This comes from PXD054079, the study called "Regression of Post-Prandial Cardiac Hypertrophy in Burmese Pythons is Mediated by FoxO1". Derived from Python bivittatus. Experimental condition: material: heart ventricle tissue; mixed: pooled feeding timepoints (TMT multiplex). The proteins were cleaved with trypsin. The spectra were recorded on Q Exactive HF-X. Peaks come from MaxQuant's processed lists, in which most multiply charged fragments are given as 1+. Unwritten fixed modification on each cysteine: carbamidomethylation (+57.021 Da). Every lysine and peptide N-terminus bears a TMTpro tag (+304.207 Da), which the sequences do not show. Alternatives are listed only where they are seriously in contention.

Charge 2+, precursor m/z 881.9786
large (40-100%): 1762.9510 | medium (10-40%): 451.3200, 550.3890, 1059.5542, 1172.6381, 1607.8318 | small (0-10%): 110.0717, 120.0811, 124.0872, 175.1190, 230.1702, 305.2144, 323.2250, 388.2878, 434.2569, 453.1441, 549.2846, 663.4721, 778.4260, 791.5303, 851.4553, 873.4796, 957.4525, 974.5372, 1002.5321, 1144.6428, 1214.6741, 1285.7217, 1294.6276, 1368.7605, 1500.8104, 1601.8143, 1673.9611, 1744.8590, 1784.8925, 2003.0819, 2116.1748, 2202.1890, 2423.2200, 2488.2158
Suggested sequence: EN[+0.9840]LLDEQGSIALR
How sure: 60%
Measured neutral mass: 1761.943 Da
Peak labels:
175.1190 y1
305.2144 intact tag
434.2569 b1
549.2846 b2
873.4796 y8
1214.6741 y11
1762.9510 parent